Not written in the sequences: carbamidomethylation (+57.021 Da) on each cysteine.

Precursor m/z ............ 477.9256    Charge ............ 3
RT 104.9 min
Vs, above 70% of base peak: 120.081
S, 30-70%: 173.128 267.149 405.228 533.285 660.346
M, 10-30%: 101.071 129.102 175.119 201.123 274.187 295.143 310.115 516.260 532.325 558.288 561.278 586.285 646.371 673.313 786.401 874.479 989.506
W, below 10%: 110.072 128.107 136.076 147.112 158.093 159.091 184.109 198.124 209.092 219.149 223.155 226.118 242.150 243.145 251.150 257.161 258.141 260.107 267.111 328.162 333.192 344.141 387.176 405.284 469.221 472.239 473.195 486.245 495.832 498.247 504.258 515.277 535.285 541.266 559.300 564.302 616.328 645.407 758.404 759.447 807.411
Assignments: 175.119 (y(1)), 274.187 (y(2)), 405.228 (y(3)), 533.285 (y(4)), 267.149 (y(4)++), 646.371 (y(5)), 759.447 (y(6)), 874.479 (y(7)), 989.506 (y(8)), 559.300 (y(9)++), 616.328 (y(10)++), 201.123 (b(2)), 558.288 (b(5)), 673.313 (b(6)), 786.401 (b(7)), 158.093 (y(1)-NH3), 257.161 (y(2)-NH3), 515.277 (y(4)-H2O), 516.260 (y(4)-NH3), 486.245 (y(8)-H2O++), 541.266 (b(5)-NH3), 173.128 (a(2)), 758.404 (a(7)), 242.150 (int. LQ), 243.145 (int. NK), 260.107 (int. QM), 472.239 (int. KDDL), 473.195 (int. NKDD), 101.071 (imm Q)
Peptide call: TVNKDDLLQMVR, probability 0.99
Molecular formula: C60H106N18O20S | Theoretical neutral mass: 1430.7551 Da | Share of listed intensity explained: 55% | Bonds covered: 10 of 11 | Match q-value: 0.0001 | Observed mass: 1430.755 Da | Order taken from the database: T1-V2

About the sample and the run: The enzyme used for digestion was trypsin. Acquisition instrument: Q Exactive.